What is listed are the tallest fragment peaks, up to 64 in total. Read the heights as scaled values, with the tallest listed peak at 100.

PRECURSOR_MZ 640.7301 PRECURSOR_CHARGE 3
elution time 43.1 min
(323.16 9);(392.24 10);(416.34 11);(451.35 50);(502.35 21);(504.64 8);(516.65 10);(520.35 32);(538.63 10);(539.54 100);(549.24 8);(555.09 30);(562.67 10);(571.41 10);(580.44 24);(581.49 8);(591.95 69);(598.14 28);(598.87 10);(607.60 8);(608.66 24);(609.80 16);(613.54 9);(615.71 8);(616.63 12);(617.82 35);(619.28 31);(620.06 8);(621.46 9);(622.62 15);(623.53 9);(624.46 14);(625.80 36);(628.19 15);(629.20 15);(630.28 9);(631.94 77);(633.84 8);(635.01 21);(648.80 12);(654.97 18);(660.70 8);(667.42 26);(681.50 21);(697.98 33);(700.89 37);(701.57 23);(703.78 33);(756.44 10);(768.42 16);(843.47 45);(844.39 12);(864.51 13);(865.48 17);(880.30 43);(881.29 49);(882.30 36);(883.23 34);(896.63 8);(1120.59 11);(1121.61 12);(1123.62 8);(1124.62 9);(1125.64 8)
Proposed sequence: [TMTpro]-SQPPEPPK[TMTpro]K[TMTpro]
How sure: 0.95
Modifications: a TMTpro tag on the N-terminus, a TMTpro tag on K8 and a TMTpro tag on K9 | Calculated monoisotopic mass: 1919.1662 Da | Precursor error: +1.2 ppm | Share of listed intensity explained: 24% | Backbone bonds with an ion: 4 of 8 | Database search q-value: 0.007 | Source protein: G protein-coupled receptor kinase 5 (Grk5, Q62833) | Location: 540-548 | Taxon: Rattus norvegicus | Neutral mass: 1919.168 Da | Order taken from the database: P3-E5, P6-K8
Peaks accounted for: [(392.24, "b1"), (451.35, "y1"), (502.35, "b2-H2O"), (520.35, "b2"), (539.54, "y4 2+"), (635.01, "precursor-H2O 3+"), (700.89, "y7 2+"), (843.47, "b5"), (844.39, "b5 13C")]

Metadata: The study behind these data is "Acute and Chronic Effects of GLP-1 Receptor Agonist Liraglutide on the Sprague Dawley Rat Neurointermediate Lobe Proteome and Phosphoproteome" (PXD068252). Species of origin: Rattus norvegicus. Proteins were digested with trypsin. Acquired on Orbitrap Fusion Lumos with CID. Expect fragment mass errors of up to 0.5 m/z.